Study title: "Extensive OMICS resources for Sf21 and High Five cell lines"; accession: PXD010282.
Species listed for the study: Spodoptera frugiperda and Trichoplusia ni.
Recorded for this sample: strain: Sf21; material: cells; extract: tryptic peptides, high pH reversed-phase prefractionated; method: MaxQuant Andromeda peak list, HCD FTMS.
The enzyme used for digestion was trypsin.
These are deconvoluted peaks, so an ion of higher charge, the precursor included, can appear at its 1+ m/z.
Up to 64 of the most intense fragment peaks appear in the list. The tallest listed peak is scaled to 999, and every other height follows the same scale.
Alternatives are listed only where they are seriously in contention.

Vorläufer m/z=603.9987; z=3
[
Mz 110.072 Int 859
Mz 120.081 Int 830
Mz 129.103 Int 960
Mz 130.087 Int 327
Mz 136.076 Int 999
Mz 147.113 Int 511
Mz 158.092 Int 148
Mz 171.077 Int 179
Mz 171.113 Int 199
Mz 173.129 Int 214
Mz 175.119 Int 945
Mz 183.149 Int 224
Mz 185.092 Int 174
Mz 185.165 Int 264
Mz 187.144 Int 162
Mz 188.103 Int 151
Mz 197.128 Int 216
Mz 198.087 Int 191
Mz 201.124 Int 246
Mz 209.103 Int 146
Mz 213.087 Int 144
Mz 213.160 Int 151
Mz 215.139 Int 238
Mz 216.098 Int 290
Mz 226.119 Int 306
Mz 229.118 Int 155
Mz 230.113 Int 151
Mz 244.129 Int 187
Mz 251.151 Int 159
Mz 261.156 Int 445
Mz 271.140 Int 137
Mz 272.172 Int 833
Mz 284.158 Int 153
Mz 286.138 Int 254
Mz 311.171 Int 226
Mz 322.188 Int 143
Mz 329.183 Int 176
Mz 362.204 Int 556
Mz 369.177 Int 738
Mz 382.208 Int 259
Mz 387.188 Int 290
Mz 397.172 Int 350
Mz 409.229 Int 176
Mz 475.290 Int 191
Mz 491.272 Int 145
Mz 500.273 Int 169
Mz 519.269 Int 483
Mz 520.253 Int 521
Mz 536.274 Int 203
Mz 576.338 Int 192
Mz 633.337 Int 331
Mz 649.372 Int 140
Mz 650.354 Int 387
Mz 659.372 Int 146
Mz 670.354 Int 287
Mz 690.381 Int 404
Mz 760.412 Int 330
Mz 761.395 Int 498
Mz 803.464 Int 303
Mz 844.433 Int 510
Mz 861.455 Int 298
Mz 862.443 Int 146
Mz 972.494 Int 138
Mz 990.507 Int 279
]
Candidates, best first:
  QSLAHLQTQLNTLTNK, 0.99
Formula: C77H132N24O26
Calculated monoisotopic mass: 1808.9745 Da
Error: -0.1 ppm
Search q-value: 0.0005
Assignments:
- immonium H, 110.072
- y1-H2O, 129.103
- y1-NH3, 130.087
- y1, 147.113
- internal SL-CO, 173.129
- internal TL-CO, 187.144
- a2, 188.103
- internal TL-H2O, 197.128
- b2-H2O, 198.087
- internal SL, 201.124
- internal AH, 209.103
- internal TL, 215.139
- b2, 216.098
- internal QT, 230.113
- y2-NH3, 244.129
- internal HL, 251.151
- y2, 261.156
- b3-H2O, 311.171
- internal LAH, 322.188
- b3, 329.183
- y3, 362.204
- b4-H2O, 382.208
- y4, 475.290
- b5-H2O, 519.269
- b5-NH3, 520.253
- y5, 576.338
- b6-NH3, 633.337
- y6, 690.381
- b7-H2O, 760.412
- b7-NH3, 761.395
- y7, 803.464
- b8-H2O, 861.455
- b8-NH3, 862.443
- b9-NH3, 990.507